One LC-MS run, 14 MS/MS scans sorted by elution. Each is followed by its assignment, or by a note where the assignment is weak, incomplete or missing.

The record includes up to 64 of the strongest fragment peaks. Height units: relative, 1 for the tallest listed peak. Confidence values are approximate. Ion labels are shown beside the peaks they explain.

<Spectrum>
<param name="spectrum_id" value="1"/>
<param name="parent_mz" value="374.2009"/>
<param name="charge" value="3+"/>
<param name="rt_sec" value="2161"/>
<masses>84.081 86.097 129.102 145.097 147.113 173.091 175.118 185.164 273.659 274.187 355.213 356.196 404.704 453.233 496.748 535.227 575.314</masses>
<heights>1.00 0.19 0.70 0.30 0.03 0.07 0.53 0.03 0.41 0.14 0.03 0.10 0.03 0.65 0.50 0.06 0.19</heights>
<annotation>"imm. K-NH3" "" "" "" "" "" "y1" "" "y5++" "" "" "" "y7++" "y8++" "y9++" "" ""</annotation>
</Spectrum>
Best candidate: KSPFDSGARR - secure
Bonds covered: 5 of 9; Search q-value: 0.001; Protein match: Peptide chain release factor 2 (prfB, A0A140FW22); Species: Pseudomonas putida

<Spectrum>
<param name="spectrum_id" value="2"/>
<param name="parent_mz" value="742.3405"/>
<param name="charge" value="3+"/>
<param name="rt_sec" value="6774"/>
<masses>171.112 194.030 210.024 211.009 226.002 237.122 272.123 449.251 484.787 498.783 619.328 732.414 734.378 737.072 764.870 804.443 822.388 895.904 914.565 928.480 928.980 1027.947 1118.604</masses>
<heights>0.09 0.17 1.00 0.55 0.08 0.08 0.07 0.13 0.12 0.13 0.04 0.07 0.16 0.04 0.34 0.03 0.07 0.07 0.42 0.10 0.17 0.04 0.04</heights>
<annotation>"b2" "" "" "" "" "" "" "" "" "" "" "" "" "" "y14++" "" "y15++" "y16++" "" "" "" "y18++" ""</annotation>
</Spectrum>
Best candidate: VATYM(ox)DPDGKGQDWNLEAAK - uncertain

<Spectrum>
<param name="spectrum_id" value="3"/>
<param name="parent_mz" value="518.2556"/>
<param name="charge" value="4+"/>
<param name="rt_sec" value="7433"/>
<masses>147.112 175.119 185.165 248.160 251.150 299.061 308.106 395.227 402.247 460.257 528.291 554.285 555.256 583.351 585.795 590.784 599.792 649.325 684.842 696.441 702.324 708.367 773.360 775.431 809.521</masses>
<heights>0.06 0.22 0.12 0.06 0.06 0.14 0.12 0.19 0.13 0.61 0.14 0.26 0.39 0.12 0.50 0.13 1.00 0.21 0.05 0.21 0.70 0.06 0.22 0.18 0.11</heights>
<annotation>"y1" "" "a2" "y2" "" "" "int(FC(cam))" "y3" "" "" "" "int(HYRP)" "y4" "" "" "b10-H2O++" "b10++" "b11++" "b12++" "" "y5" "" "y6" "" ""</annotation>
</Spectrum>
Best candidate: VLGHYRPQSC(cam)VAFC(cam)FTK - probable
Bonds covered: 7 of 16; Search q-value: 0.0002; Protein match: ATP-dependent RNA helicase, specific for 23S rRNA (dbpA, Q88D75); Species: Pseudomonas putida

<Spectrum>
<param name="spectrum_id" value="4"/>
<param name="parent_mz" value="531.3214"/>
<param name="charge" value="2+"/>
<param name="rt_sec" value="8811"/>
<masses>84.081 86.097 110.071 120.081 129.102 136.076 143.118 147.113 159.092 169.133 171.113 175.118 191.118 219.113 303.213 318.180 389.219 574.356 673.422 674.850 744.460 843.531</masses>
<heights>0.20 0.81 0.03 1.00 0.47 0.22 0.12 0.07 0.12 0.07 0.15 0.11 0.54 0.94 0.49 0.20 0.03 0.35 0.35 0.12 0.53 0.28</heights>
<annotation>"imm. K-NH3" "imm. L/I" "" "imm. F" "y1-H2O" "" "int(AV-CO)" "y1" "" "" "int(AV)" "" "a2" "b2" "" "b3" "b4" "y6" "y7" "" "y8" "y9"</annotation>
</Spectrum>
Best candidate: FAVAVGSGILK - secure
Bonds covered: 5 of 10; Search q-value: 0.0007; Protein match: Transaldolase (tal, Q88KX1); Species: Pseudomonas putida

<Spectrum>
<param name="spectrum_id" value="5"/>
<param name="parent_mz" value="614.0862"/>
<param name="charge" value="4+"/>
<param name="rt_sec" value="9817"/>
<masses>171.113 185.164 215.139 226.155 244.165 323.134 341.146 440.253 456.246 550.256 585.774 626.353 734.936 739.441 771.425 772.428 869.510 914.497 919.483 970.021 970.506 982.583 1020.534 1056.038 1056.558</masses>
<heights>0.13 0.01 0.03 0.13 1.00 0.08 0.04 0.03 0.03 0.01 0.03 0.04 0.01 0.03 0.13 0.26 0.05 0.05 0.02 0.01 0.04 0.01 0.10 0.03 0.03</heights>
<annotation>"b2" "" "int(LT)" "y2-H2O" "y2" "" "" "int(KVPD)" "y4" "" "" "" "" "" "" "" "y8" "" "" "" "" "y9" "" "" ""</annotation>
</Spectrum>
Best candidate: VATTGDDAREGLTAIISVKVPDPK - uncertain

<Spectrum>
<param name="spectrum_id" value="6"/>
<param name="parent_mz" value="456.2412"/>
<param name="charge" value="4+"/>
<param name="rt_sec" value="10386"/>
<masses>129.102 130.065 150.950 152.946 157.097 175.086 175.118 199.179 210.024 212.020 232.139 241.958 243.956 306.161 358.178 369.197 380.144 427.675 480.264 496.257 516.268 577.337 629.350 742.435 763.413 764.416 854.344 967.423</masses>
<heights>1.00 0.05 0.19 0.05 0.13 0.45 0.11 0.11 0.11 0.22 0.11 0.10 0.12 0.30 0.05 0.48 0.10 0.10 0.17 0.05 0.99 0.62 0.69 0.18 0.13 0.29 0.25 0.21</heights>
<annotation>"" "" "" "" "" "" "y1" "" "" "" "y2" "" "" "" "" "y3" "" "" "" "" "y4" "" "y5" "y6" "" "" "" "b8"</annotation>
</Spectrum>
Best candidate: IC(cam)AEHQVELLLFHGR - secure
Bonds covered: 7 of 14; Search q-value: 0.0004; Protein match: Phosphoenolpyruvate carboxylase (ppc, Q88MR4); Species: Pseudomonas putida

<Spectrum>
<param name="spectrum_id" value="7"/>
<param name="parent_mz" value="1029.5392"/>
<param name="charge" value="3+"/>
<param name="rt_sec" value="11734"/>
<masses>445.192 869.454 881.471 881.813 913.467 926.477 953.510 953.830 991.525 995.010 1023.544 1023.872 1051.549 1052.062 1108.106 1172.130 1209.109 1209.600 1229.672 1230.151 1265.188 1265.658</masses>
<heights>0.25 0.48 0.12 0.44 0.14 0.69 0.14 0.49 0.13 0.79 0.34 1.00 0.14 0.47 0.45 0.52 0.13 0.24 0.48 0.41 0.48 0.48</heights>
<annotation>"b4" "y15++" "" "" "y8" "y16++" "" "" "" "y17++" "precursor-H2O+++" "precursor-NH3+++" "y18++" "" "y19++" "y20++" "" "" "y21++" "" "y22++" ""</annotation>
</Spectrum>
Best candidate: DITDLADKLLHNPERIEVTPPNTTVER - probable
Bonds covered: 10 of 26; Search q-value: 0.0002; Protein match: ATP-dependent RNA helicase RhlE (rhlE, Q88D48); Species: Pseudomonas putida

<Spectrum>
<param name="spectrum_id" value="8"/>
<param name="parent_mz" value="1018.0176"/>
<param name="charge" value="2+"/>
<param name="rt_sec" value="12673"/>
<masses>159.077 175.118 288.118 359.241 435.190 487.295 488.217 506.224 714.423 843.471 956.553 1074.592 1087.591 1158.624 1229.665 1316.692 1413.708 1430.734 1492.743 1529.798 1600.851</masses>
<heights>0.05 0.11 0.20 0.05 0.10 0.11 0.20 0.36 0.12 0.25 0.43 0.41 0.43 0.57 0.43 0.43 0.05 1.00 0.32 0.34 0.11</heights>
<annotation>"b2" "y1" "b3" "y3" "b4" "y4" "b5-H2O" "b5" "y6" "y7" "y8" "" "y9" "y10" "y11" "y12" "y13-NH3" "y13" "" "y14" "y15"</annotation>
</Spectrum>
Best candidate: SAEFAVNSAAMLEQVQALR - secure
Bonds covered: 15 of 18; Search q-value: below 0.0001; Protein match: Methylcrotonyl-CoA carboxylase biotin-containing subunit beta (mccB, Q88FM4); Species: Pseudomonas putida

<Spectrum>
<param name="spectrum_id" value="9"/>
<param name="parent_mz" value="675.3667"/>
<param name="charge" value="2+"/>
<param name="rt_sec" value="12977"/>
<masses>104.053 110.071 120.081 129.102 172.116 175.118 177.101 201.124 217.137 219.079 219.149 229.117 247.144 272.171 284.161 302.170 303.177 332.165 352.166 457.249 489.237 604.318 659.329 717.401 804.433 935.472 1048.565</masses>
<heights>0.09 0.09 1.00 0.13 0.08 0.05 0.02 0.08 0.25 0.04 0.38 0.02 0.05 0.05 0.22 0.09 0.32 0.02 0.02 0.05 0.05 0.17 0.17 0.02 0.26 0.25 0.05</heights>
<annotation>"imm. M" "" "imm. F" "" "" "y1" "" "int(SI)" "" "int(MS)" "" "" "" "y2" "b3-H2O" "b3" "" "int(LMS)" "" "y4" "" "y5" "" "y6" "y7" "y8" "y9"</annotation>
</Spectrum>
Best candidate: STLLMSIFGQPR - secure
Bonds covered: 8 of 11; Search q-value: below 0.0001; Protein match: High-affinity branched-chain amino acid transport ATP-binding protein (livF-II, Q88DG2); Species: Pseudomonas putida

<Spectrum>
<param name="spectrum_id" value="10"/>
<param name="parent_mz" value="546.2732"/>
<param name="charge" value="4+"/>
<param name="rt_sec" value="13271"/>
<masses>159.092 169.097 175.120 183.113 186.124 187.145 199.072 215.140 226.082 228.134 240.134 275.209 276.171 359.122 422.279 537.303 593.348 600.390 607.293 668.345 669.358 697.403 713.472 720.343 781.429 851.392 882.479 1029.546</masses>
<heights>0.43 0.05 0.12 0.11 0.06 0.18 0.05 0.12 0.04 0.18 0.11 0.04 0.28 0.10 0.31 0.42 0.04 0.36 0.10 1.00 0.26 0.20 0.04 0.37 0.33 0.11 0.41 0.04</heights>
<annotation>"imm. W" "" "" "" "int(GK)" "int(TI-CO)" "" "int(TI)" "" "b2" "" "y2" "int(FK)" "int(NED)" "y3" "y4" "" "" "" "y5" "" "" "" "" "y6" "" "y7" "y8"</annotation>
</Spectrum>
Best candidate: INEDFGKYWFTIMDFKK - secure
Bonds covered: 8 of 16; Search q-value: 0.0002; Protein match: Type I restriction enzyme EcoAI R protein (hsdR, Q88DS9); Species: Pseudomonas putida

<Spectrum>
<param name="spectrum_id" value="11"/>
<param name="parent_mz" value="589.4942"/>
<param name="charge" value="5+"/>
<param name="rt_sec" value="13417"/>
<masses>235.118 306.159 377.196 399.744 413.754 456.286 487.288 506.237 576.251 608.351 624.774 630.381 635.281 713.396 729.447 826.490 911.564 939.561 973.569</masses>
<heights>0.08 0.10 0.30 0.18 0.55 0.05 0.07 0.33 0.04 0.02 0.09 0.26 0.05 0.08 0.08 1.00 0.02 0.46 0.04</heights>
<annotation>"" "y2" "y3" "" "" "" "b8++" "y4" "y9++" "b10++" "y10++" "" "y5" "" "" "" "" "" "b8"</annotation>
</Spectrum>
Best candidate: KLFKEVLDLEFGEFPHMTFEEAMR - probable
Bonds covered: 8 of 23; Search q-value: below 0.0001; Protein match: Aspartate--tRNA(Asp/Asn) ligase (aspS, Q88NJ4); Species: Pseudomonas putida

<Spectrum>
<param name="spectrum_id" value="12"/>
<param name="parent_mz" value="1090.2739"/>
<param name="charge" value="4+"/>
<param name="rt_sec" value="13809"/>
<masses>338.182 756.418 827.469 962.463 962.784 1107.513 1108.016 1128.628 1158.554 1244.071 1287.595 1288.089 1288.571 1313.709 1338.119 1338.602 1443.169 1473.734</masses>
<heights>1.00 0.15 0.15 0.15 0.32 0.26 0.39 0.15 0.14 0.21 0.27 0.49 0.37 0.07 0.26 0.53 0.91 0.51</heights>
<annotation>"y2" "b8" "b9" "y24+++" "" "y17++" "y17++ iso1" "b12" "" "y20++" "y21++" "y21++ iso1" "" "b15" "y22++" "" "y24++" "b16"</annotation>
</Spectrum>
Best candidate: KADGSLALASTIGAGC(cam)PLTSGDTPLLTC(cam)DVWEHAYYIDYR - probable
Bonds covered: 10 of 39; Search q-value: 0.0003; Protein match: Superoxide dismutase [Fe] (sodB, Q88PD5); Species: Pseudomonas putida

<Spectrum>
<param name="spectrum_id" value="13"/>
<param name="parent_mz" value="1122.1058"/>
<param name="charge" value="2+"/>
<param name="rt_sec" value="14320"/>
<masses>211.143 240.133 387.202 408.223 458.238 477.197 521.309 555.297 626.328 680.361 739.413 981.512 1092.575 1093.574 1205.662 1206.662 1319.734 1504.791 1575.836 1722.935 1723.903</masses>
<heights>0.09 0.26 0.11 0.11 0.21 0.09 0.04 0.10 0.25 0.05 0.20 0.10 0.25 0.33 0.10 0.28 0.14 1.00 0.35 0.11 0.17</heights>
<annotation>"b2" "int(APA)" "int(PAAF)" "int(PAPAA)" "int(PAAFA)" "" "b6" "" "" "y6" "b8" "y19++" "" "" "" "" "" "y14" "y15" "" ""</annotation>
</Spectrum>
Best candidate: IPAPAAFAPSSLNNVLGEYLAK - probable
Bonds covered: 6 of 21; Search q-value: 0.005; Protein match: 2,3-bisphosphoglycerate-independent phosphoglycerate mutase (gpmI, Q88CX4); Species: Pseudomonas putida

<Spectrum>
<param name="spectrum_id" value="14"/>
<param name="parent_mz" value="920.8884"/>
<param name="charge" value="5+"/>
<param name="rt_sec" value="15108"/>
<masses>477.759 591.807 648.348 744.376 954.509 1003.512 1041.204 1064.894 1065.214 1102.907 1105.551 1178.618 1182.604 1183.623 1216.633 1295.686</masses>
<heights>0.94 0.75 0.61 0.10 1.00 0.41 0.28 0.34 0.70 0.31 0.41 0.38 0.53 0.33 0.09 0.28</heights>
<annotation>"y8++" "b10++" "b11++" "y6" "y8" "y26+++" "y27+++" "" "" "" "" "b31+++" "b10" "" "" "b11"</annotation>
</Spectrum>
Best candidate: IADRIEQNLELLAITETWDNGKPIRETLNADIPLAVDHFR - outside chance; or IADRIEQNLEILAITETWDNGKPIRETLNADIPLAVDHFR - outside chance
Mass alone cannot separate the I and L versions.

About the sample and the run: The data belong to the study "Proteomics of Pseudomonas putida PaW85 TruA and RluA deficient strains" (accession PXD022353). Taxonomy: Pseudomonas putida KT2440. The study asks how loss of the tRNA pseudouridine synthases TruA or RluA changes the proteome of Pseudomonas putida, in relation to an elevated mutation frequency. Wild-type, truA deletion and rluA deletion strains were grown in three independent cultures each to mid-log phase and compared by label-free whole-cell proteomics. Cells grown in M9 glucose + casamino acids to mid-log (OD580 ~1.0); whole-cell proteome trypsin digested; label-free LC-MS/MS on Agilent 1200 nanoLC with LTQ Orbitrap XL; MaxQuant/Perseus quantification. Recorded for this sample: strain: PaW85 (KT2440 isogenic); material: whole cells; genotype: wild type; medium: M9 glucose + casamino acids; time: mid-log phase. The sample was digested using trypsin. Mass spectrometer used: LTQ Orbitrap XL.